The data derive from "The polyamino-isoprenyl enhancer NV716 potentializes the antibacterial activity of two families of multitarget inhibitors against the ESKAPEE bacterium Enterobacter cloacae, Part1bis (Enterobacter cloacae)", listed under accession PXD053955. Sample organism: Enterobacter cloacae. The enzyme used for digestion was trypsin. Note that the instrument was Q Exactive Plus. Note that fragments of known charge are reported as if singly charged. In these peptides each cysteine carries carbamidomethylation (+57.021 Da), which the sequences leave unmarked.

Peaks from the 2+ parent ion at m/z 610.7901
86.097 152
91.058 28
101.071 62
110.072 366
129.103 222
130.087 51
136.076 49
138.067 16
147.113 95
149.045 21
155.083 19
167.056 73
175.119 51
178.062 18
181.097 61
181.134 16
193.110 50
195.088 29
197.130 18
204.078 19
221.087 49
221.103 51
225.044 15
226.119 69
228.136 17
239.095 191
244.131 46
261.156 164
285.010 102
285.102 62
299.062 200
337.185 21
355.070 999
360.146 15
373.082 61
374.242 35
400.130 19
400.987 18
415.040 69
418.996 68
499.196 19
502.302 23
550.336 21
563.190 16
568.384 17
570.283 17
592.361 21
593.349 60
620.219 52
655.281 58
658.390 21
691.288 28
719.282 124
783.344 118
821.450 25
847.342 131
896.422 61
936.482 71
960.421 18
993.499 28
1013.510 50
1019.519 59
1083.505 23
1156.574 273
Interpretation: HM[Oxidation]DYGVQINK (confidence 99%)
Backbone bonds with an ion: 9 of 9 | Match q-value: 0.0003 | Measured neutral mass: 1219.566 Da | Order not shown by the fragments: none
Annotation: immonium L/I at 86.097 | immonium Q at 101.071 | immonium H at 110.072 | y1-H2O at 129.103 | y1-NH3 at 130.087 | immonium Y at 136.076 | y1 at 147.113 | b2-CH4SO at 221.103 | y2-NH3 at 244.131 | y2 at 261.156 | b2 at 285.102 | b6++ at 360.146 | y3 at 374.242 | b3 at 400.130 | b4-CH4SO at 499.196 | y4 at 502.302 | b4 at 563.190 | b5 at 620.219 | b6-CH4SO at 655.281 | y6 at 658.390 | a6 at 691.288 | b6 at 719.282 | b7-CH4SO at 783.344 | y7 at 821.450 | b7 at 847.342 | b8-CH4SO at 896.422 | y8 at 936.482 | b8 at 960.421 | y9-CH4SO at 1019.519 | y9 at 1083.505